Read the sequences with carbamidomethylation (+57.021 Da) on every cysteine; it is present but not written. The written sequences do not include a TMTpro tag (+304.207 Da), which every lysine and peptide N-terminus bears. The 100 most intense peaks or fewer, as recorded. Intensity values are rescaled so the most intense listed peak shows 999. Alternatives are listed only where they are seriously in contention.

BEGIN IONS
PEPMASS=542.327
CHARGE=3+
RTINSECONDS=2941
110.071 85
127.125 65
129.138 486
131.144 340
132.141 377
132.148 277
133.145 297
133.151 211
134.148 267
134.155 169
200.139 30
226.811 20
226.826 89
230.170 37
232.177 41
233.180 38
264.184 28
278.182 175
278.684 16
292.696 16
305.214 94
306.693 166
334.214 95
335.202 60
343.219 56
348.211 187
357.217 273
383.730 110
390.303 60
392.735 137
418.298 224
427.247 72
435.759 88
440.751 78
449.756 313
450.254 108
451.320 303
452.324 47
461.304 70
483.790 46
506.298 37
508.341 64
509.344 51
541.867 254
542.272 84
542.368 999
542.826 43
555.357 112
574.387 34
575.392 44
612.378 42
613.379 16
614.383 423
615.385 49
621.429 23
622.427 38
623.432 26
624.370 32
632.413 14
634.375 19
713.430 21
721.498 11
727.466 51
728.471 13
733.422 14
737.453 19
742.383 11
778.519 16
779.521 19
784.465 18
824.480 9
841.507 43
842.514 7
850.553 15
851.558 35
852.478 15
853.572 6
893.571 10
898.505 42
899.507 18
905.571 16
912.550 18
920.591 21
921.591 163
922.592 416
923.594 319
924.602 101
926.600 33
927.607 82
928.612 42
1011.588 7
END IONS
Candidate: IHGTANIYK
Match probability: 99%
Backbone bonds with an ion: 8 of 8
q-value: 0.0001
Residues whose order the peaks leave open: none
Ion assignments:
- 129.138: tag reporter
- 614.383: y2
- 132.141: tag reporter
- 131.144: tag reporter
- 449.756: b6^2+
- 451.320: y1
- 133.145: tag reporter
- 132.148: tag reporter
- 357.217: b4^2+
- 134.148: tag reporter
- 418.298: b1
- 133.151: tag reporter
- 348.211: b4-H2O^2+
- 278.182: b2^2+
- 134.155: tag reporter
- 306.693: b3^2+
- 392.735: b5^2+
- 555.357: b2
- 383.730: b5-H2O^2+
- 450.254: b6^2+ isotope
- 305.214: cleaved tag
- 110.071: immonium H
- 440.751: b6-H2O^2+
- 127.125: tag reporter
- 390.303: a1
- 727.466: y3
- 615.385: y2 isotope
- 452.324: y1 isotope
- 841.507: y4
- 612.378: b3
- 898.505: b6
- 506.298: b7^2+
- 713.430: b4
- 912.550: y5
- 784.465: b5
- 899.507: b6 isotope
- 278.684: b2^2+ isotope
- 613.379: b3 isotope
- 728.471: y3 isotope
- 824.480: y4-NH3
- 842.514: y4 isotope
- 1011.588: b7

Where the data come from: Digestion of the proteins employed trypsin. For these measurements the instrument was Orbitrap Fusion Lumos.